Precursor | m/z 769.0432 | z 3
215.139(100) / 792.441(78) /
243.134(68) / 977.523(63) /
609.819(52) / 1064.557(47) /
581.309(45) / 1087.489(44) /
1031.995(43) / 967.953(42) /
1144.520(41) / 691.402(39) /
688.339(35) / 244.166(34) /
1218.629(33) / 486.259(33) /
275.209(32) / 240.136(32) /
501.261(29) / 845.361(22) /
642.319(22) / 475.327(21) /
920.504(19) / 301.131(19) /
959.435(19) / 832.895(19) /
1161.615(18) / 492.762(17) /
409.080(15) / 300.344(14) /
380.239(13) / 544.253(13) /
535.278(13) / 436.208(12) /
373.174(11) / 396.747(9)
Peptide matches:
1) IEKDEKNDDGPSGQTSESLKK, very high, 99%
Elemental formula: C94H157N27O40 | Calculated monoisotopic mass: 2304.1081 Da | Mass error: -0.1 ppm | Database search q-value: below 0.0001 | Measured neutral mass: 2304.108 Da
Assigned peaks:
| m/z | ion |
|---|---|
| 215.14 | a2 |
| 792.44 | y7 |
| 243.13 | b2 |
| 977.52 | y9 |
| 609.82 | y12++ |
| 1064.56 | y10 |
| 581.31 | y11++ |
| 1087.49 | b9 |
| 1032.00 | y19++ |
| 967.95 | y18++ |
| 1144.52 | b10 |
| 691.40 | y6 |
| 688.34 | y19+++ |
| 1218.63 | y12 |
| 486.26 | b4 |
| 275.21 | y2 |
| 475.33 | y4 |
| 920.50 | y8 |
| 959.44 | b18++ |
| 1161.62 | y11 |
| 544.25 | b9++ |
| 373.17 | internal EKD |

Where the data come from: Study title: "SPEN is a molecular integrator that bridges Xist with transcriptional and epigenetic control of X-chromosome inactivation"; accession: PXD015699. This sample is of Mus musculus origin. Sample conditions: material: nuclear extract; extract: GFP-trap immunoprecipitate. The proteins were cleaved with trypsin. MS instrument: Q Exactive HF-X | fragmentation: HCD.